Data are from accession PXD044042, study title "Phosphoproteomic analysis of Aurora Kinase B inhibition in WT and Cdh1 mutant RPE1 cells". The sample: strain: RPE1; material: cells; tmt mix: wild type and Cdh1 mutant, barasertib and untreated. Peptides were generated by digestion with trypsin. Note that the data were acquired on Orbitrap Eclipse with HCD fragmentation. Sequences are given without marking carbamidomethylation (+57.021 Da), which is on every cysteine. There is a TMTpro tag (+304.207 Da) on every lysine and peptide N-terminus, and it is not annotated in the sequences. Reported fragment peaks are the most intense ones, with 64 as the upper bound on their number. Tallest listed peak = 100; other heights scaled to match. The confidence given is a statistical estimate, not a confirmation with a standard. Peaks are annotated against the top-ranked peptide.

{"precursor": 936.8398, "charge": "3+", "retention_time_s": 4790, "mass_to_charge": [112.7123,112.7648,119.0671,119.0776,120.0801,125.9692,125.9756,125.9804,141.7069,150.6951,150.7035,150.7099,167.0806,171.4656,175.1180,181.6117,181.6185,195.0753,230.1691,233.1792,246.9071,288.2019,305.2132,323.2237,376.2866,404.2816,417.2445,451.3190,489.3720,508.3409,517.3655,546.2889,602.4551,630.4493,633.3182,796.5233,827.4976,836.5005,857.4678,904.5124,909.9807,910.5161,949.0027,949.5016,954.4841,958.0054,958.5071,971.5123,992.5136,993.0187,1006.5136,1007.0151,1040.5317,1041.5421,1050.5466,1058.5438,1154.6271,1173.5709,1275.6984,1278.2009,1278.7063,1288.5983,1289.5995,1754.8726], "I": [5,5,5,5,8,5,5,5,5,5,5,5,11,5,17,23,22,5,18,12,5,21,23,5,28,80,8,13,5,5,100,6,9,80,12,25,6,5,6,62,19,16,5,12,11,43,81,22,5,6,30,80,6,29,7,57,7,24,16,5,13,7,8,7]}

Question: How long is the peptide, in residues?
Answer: The peptide has 19 residues.

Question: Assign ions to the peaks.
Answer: 175.1180 y1; 288.2019 y2; 417.2445 y3; 546.2889 y4; 633.3182 y5; 971.5123 y8; 1058.5438 y9; 1173.5709 y10; 1288.5983 y11; 958.0054 y14²⁺; 404.2816 b1; 517.3655 b2; 630.4493 b3; 954.4841 y8-NH3; 1040.5317 y9-H2O; 949.0027 y14-H2O²⁺; 992.5136 y15-H3PO4²⁺; 796.5233 b5-H3PO4; 376.2866 a1; 489.3720 a2; 602.4551 a3; 857.4678 internal-PPKDD; 305.2132 tag ion; 958.5071 y14²⁺ M+1; 993.0187 y15-H3PO4²⁺ M+1; 1289.5995 y11 M+1

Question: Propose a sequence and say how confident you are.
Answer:
* VIIPS[+79.9663]PPKDDSPQLSEELR	99%

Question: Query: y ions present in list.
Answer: y1, y2, y3, y4, y5, y8, y9, y10, y11 and y14.